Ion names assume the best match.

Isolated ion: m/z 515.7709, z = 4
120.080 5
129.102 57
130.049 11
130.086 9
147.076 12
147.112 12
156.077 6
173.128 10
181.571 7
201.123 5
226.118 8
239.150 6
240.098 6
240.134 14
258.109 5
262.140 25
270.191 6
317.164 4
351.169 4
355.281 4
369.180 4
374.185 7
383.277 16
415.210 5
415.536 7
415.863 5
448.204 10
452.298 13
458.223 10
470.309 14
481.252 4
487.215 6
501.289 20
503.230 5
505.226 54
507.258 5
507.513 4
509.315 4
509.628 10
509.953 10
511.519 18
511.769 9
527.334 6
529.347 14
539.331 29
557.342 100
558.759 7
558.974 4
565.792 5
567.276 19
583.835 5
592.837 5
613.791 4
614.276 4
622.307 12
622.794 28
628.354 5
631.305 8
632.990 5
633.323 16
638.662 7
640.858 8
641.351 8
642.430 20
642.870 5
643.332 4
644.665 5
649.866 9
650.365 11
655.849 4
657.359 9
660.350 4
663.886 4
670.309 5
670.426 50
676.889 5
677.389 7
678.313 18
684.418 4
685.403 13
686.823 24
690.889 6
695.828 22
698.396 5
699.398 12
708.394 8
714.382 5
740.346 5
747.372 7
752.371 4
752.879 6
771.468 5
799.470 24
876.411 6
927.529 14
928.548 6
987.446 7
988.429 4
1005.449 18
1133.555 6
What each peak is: 129.102 is y1-18; 130.086 is y1-17; 147.112 is y1; 173.128 is int IS-28; 201.123 is int IS; 240.098 is int EQ-18; 258.109 is int EQ; 262.140 is y2; 270.191 is b2; 317.164 is y6^2; 355.281 is a3; 374.185 is y7^2; 383.277 is b3; 448.204 is y4; 452.298 is b4-18; 458.223 is int SIEQ; 470.309 is b4; 487.215 is y5-18; 503.230 is y9^2; 505.226 is y5; 511.519 is precursor-17^4; 511.769 is precursor-17^4 13C; 529.347 is a5; 539.331 is b5-18; 557.342 is b5; 558.759 is y10-17^2; 567.276 is y10^2; 583.835 is b10-18^2; 592.837 is b10^2; 622.307 is y11-18^2; 622.794 is y11-17^2; 631.305 is y11^2; 633.323 is y6; 638.662 is b17^3; 642.430 is a6; 657.359 is b11^2; 670.426 is b6; 686.823 is y12-18^2; 695.828 is y12^2; 714.382 is b12^2; 747.372 is y7; 752.371 is y13^2; 752.879 is y13^2 13C; 799.470 is b7; 876.411 is y8; 927.529 is b8; 987.446 is y9-18; 988.429 is y9-17; 1005.449 is y9; 1133.555 is y10
Potential peptides:
- RIISSIEQKEENKGGEDK: confident, 99%
Mods: none
Chemical formula: C85H146N26O33
Calculated monoisotopic mass: 2059.0546 Da
Error: -0.0 ppm
Matched intensity: 69%
Bonds covered: 15 of 17
Cleavage: one end was not made by the enzyme
Stretches of unproven order: R1-I2, G15-E16

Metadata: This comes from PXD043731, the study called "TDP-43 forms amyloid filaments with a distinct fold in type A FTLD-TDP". Sample species: Homo sapiens. Cleaved with chymotrypsin. Which instrument and fragmentation? Orbitrap Eclipse and HCD.